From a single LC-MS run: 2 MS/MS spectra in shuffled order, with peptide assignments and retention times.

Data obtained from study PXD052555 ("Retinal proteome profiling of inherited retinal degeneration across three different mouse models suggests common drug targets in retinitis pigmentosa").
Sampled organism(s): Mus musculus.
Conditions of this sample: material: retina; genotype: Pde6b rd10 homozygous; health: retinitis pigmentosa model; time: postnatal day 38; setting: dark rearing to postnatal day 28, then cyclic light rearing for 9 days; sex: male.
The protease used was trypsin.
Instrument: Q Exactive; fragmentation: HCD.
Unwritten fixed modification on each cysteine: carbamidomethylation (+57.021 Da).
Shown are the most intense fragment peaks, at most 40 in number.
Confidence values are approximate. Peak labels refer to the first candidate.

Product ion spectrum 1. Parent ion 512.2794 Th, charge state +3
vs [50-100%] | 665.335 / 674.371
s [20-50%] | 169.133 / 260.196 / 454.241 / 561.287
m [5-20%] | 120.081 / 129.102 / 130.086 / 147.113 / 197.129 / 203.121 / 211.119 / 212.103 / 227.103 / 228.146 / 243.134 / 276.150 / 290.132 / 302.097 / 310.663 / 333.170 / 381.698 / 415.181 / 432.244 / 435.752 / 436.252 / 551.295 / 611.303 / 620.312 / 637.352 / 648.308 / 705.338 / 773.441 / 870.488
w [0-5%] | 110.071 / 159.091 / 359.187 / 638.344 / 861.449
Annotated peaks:
  147.113 y1
  260.196 y2
  432.244 y4
  561.287 y5
  674.371 y6
  773.441 y7
  870.488 y8
  435.752 y8(2+)
  228.146 b2
  454.241 b4
  551.295 b5
  276.150 b5(2+)
  665.335 b6
  333.170 b6(2+)
  381.698 b7(2+)
  861.449 b8
  129.102 y1-H2O
  130.086 y1-NH3
  211.119 b2-NH3
  648.308 b6-NH3
  169.133 int PV-CO
  197.129 int PV
  212.103 int PN
  227.103 int PE
  243.134 int IE
  302.097 int EGD
  415.181 int IEGD
  611.303 int PVIEGD
  436.252 y8(2+)+i
Ranked matches:
- ARPEPNPVIEGDLK, probability 0.99
Retention time: 54.7 min

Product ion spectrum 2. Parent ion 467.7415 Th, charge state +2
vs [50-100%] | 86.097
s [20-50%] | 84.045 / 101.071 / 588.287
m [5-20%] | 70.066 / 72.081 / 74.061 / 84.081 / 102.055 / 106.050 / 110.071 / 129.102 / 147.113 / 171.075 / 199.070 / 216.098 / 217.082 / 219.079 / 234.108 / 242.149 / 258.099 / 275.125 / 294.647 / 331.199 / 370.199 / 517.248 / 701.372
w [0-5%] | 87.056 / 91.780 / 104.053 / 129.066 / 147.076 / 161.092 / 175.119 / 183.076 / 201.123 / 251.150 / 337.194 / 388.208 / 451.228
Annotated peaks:
  106.050 y1
  234.108 y2
  275.125 b2
  388.208 b3
  517.248 b4
  588.287 b5
  294.647 b5(2+)
  701.372 b6
  216.098 y2-H2O
  217.082 y2-NH3
  370.199 b3-H2O
  242.149 int LQ
  251.150 int HL
  451.228 int HLEA
  84.045 immonium E-H2O
  86.097 immonium L/I
  101.071 immonium Q
  102.055 immonium E
  110.071 immonium H
Ranked matches:
- HHLEALQS, probability 0.99
Retention time: 21.4 min